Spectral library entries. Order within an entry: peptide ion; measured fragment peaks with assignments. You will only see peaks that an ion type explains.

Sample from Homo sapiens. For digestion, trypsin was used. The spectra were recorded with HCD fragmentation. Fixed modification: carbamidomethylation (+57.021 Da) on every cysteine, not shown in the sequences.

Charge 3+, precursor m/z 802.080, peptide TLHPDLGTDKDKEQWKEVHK
110.071 | 1000 H immonium; 352.197 | 886 b3; 1027.020 | 859 y17(2+); 730.703 | 242 y18(3+); 284.172 | 208 y2; 1018.015 | 204 y17-18(2+)
920.975 | 176 y15(2+); 334.186 | 153 b3-18; 129.102 | 148 y1-18; 187.144 | 142 a2; 235.119 | 125 int(HP); 147.113 | 104 y1
266.161 | 95 y2-18; 978.493 | 94 y16(2+); 685.354 | 85 y17(3+) 13C; 796.408 | 78 prec-17(3+); 606.331 | 77 y9(2+); 599.262 | 72 int(PDLGTD)
685.013 | 60 y17(3+); 130.086 | 59 y1-17; 512.281 | 59 y4; 640.377 | 58 y5; 383.240 | 57 y3; 1083.547 | 52 y8
215.139 | 51 b2; 1065.539 | 50 y8-18; 727.884 | 49 y11(2+); 911.971 | 44 y15-18(2+); 1061.029 | 30 b18(2+); 564.279 | 29 b5
826.455 | 29 y6; 969.971 | 28 y16-17(2+); 213.086 | 27 int(PD); 237.134 | 27 int(VH)
Match probability: 99%

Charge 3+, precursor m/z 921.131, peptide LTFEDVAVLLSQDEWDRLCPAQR
1029.015 | 1000 y17(2+); 943.962 | 802 y15(2+); 993.497 | 626 y16(2+); 887.420 | 515 y14(2+); 830.878 | 443 y13(2+); 1136.062 | 408 y19(2+)
1274.119 | 360 y21(2+); 120.081 | 314 F immonium; 1200.584 | 303 y20(2+); 1078.550 | 274 y18(2+); 187.144 | 196 a2; 215.139 | 174 b2
344.197 | 155 b3-18; 392.145 | 151 int(FED); 665.819 | 118 y10(2+); 606.277 | 107 b5; 249.123 | 89 int(TF); 277.118 | 86 int(FE)
1324.644 | 83 y22(2+); 197.128 | 77 b2-18; 787.362 | 76 y12(2+); 900.483 | 76 y7; 776.383 | 74 b7; 493.193 | 69 int(TFED)
687.335 | 66 b6-18; 705.345 | 63 b6; 875.450 | 63 b8; 758.372 | 62 b7-18; 723.332 | 56 y11(2+); 491.251 | 55 b4
221.128 | 54 int(TF-28); 588.266 | 53 b5-18; 857.443 | 47 b8-18; 175.119 | 46 y1; 378.166 | 44 int(TFE); 450.746 | 39 y7(2+)
471.267 | 39 y4; 915.458 | 33 prec-17(3+); 491.213 | 32 int(FEDV); 988.538 | 30 b9; 1020.503 | 24 y17-17(2+); 1191.584 | 24 y20-18(2+)
463.255 | 24 a4; 601.297 | 23 y9(2+)
Match probability: 99%

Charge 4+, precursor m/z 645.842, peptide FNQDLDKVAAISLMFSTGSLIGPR
120.081 | 1000 F immonium; 699.416 | 872 y7; 442.277 | 635 y4; 329.193 | 600 y3; 887.496 | 594 y9; 800.463 | 487 y8
642.832 | 338 b12-18(2+); 851.471 | 301 y17-18(2+); 1034.565 | 279 y10; 642.394 | 259 y6; 1102.560 | 211 b10; 643.323 | 197 b12-17(2+)
1284.670 | 159 b12-18; 555.361 | 146 y5; 651.839 | 123 b12(2+); 551.781 | 120 b10(2+); 1215.635 | 115 b11; 262.119 | 108 b2
272.170 | 106 y2; 1031.521 | 105 b9; 733.315 | 100 b6; 201.124 | 93 int(IS); 608.322 | 91 b11(2+); 255.146 | 88 y2-17
173.129 | 84 int(IS-28); 175.119 | 82 y1; 391.728 | 47 y8-18(2+); 618.287 | 46 b5; 312.168 | 44 y3-17; 869.484 | 42 y9-18
1303.684 | 40 b12 13C; 1302.676 | 39 b12; 1016.553 | 38 y10-18; 227.175 | 38 int(LI); 425.254 | 38 y4-17; 960.487 | 38 b8
505.204 | 34 b4
Match probability: 99%